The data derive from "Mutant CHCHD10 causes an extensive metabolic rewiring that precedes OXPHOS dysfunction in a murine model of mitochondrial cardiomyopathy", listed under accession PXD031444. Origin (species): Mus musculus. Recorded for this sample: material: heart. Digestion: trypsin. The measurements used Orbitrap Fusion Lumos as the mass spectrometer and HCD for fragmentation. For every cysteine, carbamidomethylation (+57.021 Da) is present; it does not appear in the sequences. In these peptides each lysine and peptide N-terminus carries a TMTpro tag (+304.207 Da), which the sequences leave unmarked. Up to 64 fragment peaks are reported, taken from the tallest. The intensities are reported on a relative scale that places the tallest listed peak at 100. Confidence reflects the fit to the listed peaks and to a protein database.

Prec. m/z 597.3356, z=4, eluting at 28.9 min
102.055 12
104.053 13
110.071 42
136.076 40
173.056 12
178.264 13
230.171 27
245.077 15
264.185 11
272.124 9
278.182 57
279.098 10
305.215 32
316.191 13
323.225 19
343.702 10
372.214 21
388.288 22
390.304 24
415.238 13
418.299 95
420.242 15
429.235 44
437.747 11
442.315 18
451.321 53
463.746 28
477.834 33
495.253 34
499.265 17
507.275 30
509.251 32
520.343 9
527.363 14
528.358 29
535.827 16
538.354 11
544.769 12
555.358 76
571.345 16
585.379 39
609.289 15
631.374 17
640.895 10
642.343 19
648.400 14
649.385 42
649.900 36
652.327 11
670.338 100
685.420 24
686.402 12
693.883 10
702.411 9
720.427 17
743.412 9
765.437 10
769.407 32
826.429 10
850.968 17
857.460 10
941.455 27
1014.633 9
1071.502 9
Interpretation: IHMGNCAENTAKK, probability 99%
Chemical formula: C83[13C]21H175N23[15N]6O29S2
Calculated monoisotopic mass: 2385.3079 Da
Precursor error: +2.3 ppm
Intensity explained: 53%
Cleavages seen: 12 of 12
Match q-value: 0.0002
Protein: Acetyl-CoA acetyltransferase, mitochondrial (Acat1, Q8QZT1)
Position in protein: 188-200
Protein's organism: Mus musculus
Neutral mass: 2385.313 Da
Interpreted peaks:
451.32	y1
442.32	y2 2+
477.83	y3 2+
528.36	y4 2+
585.38	y5 2+
649.90	y6 2+
685.42	y7 2+
765.44	y8 2+
850.97	y10 2+
418.30	b1
555.36	b2
278.18	b2 2+
686.40	b3
343.70	b3 2+
372.21	b4 2+
857.46	b5
429.24	b5 2+
509.25	b6 2+
544.77	b7 2+
609.29	b8 2+
640.90	y6-H2O 2+
1071.50	b7-NH3
390.30	a1
527.36	a2
102.06	Imm-E
104.05	Imm-M
110.07	Imm-H
305.22	intact tag